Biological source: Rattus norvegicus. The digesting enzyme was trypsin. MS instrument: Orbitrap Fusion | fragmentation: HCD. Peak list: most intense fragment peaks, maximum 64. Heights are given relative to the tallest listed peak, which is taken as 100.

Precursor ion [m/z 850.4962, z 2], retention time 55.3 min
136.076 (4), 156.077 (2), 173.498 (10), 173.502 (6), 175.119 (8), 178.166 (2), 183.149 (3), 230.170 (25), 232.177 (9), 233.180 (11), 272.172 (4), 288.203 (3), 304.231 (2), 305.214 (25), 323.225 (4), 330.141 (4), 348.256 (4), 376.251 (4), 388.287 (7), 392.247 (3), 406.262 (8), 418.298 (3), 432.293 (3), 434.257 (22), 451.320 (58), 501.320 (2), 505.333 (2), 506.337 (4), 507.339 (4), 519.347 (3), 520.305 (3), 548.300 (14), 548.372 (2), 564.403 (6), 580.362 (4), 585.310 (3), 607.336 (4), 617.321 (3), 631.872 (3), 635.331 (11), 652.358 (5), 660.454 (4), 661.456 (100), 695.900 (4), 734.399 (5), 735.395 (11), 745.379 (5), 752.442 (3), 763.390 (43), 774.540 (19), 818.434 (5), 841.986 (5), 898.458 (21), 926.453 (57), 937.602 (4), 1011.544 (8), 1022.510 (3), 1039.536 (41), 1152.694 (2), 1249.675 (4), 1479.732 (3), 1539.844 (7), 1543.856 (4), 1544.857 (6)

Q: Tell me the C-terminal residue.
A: It is lysine (K).

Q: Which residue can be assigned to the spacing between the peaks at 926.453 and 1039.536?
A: Here the gap is 113.083, a match for leucine or isoleucine (L/I) with its residue mass of 113.084.

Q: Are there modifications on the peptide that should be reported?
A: Yes, the peptide carries a TMTpro tag on the N-terminus and a TMTpro tag on K9.

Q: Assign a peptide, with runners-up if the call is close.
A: [TMTpro]-ENSQYLPIK[TMTpro]
Reliability: very strong, 99%

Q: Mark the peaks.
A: y3 661.456; y1 451.320; b5 926.453; b4 763.390; b6 1039.536; cleaved tag 305.214; b1 434.257; a5 898.458; y4 774.540; b2 548.300; a4 735.395; b3 635.331; a1 406.262; a6 1011.544; y2 564.403; b4-18 745.379; parent-17^2 841.986; y5 937.602; int(NSQ) 330.141; a3 607.336; imm Y 136.076; b8 1249.675; b6-17 1022.510; a2 520.305; b3-18 617.321; y7 1152.694

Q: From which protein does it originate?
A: Complement C5 (C5, P08650), residues 1124 to 1132 (other genes whose proteins hold it: 1).